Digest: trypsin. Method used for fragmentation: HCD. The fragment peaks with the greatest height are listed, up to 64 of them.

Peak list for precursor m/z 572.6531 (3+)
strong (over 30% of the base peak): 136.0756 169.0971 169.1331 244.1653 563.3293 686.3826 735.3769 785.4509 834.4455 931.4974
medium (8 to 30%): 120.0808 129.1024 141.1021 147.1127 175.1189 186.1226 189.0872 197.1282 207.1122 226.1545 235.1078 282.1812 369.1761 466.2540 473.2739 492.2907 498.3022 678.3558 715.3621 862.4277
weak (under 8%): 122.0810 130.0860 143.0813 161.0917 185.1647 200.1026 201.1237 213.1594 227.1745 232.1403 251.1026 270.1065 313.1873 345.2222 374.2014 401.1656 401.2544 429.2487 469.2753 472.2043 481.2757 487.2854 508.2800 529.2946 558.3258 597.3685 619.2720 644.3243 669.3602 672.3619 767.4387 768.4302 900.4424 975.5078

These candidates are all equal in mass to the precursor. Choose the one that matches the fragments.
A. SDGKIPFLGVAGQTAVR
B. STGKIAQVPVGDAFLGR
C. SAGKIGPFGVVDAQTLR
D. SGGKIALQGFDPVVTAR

B
Number of matched b and y ions: 2 for A, 16 for B, 1 for C and 1 for D.

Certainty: high, 99%
Peak identities:
y7: 735.3769
y9: 931.4974
internal VP-CO: 169.1331
y5: 563.3293
y8: 834.4455
b7: 686.3826
b8: 785.4509
imm. F: 120.0808
internal VP: 197.1282
y1: 175.1189
y6: 678.3558
y9^2+: 466.2540
y4: 492.2907
b2: 189.0872
internal GK: 186.1226
internal PVGD: 369.1761
b6: 558.3258
a2: 161.0917
y2: 232.1403
y3: 345.2222
b8-H2O: 767.4387
b5: 487.2854
b7-NH3: 669.3602
b4: 374.2014
b8-NH3: 768.4302
internal AQ: 200.1026
internal IAQ: 313.1873
b5-H2O: 469.2753